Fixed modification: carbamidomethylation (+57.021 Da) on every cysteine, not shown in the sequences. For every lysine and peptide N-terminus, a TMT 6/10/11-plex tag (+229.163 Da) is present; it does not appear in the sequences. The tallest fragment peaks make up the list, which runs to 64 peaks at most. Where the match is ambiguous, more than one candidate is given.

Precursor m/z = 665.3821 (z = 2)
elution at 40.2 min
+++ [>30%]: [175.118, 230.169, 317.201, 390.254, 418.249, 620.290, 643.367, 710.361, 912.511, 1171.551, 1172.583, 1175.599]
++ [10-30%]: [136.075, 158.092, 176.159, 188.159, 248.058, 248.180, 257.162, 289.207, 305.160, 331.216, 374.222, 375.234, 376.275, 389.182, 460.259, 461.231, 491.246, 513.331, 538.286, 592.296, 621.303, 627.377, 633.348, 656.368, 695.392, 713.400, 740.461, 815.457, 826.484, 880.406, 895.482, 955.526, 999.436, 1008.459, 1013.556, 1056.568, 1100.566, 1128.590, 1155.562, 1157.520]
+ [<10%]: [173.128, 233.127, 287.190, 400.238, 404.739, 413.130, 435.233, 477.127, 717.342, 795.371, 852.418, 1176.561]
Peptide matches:
#1 STPPTLETVR, probability 99%
Theoretical neutral mass: 1328.7503 Da; Bond coverage: 8 of 9; Measured neutral mass: 1328.750 Da
Ions assigned: 175.118 -> y1, 375.234 -> y3, 815.457 -> y7, 912.511 -> y8, 1013.556 -> y9, 317.201 -> b1, 418.249 -> b2, 713.400 -> b5, 826.484 -> b6, 955.526 -> b7, 1056.568 -> b8, 158.092 -> y1-NH3, 257.162 -> y2-NH3, 895.482 -> y8-NH3, 400.238 -> b2-H2O, 695.392 -> b5-H2O, 289.207 -> a1, 390.254 -> a2, 656.368 -> precursor-H2O(2+), 538.286 -> int. PPTLE, 230.169 -> tag ion

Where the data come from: The study covers Homo sapiens and Mus musculus. Proteins were proteolysed with trypsin. The technique used to fragment the peptides was HCD.